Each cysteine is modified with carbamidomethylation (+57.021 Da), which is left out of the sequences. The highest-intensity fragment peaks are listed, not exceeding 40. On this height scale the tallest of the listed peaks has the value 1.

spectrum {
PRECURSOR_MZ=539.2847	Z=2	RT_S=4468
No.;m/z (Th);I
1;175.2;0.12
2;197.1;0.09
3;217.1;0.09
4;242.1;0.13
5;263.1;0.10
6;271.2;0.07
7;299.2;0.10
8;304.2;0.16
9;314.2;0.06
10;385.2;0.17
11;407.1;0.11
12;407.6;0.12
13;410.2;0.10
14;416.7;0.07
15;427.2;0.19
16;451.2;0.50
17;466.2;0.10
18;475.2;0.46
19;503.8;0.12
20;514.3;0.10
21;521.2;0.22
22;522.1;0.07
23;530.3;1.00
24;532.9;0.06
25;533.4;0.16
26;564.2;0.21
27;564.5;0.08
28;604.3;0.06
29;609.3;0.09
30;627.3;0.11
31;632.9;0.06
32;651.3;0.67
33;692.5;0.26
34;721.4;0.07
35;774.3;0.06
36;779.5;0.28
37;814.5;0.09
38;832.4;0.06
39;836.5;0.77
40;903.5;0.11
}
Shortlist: {"AGLGQSLFER": 0.99}
Formula: C47H76N14O15
Theoretical neutral mass: 1076.5615 Da
Protein: Upf1 domain-containing protein (AB1Y20_004783, A0AB34J050)
Protein positions: 664-673
Species: Prymnesium parvum
What each peak is:
y1	175.2
b3	242.1
a4	271.2
b4	299.2
y2	304.2
b5-NH3	410.2
b5	427.2
y3	451.2
y8++	475.2
y9++	503.8
b6	514.3
prec-H2O++	530.3
b7-H2O	609.3
b7	627.3
y5	651.3
b8	774.3
y6	779.5
y7	836.5
b9	903.5

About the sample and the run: Sample source (organism): Prymnesium parvum. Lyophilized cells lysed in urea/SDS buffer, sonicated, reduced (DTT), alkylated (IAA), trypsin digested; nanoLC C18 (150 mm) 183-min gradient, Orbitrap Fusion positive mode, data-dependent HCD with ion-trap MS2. The sample: strain: 12B1; material: lyophilized cell pellet; extract: tryptic peptides (urea/SDS lysate). enzyme=trypsin. How were the spectra acquired? On Orbitrap Fusion, using CID. Expect fragment mass errors of up to 0.5 m/z.